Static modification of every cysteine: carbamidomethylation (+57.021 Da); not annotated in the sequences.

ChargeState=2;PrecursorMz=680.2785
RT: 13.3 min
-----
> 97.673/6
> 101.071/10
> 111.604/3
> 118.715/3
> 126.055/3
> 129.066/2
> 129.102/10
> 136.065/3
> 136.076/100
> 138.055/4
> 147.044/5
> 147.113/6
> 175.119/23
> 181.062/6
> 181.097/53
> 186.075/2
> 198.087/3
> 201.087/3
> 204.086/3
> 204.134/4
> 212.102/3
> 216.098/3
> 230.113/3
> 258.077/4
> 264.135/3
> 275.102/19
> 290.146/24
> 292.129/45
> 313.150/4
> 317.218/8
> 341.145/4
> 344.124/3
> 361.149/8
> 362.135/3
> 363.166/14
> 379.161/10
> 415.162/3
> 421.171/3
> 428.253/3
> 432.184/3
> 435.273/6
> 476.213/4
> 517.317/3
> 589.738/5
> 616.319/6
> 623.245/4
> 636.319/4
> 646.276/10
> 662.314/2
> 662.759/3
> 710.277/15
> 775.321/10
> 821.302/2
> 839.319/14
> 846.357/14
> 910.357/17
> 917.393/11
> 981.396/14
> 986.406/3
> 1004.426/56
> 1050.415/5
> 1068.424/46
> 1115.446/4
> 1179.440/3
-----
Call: YQSAAESM[Oxidation]ADDR, high
Modifications: oxidation on M8 | Calculated mass: 1358.5409 Da | Precursor error: +1.2 ppm | Share of listed intensity explained: 72% | Bonds covered: 9 of 11 | Precursor neutral mass: 1358.542 Da | Order not shown by the fragments: Y1-Q2, A9-D10
Ions assigned: imm(Q) = 101.071, imm(Y) = 136.076, y1 = 175.119, QS-18 internal = 198.087, AE internal = 201.087, SAA-18 internal = 212.102, QS internal = 216.098, SAA internal = 230.113, a2 = 264.135, b2-17 = 275.102, y2 = 290.146, b2 = 292.129, b3-18 = 361.149, b3-17 = 362.135, b3 = 379.161, b4-18 = 432.184, y4 = 476.213, y11-18^2 = 589.738, y5 = 623.245, y6-64 = 646.276, y6 = 710.277, y7-64 = 775.321, y7-18 = 821.302, y7 = 839.319, y8-64 = 846.357, y8 = 910.357, y9-64 = 917.393, y9 = 981.396, y10-64 = 1004.426, y10-18 = 1050.415, y10 = 1068.424

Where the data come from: Cleaved with trypsin. The instrument was Q Exactive Plus, and the fragmentation method was HCD.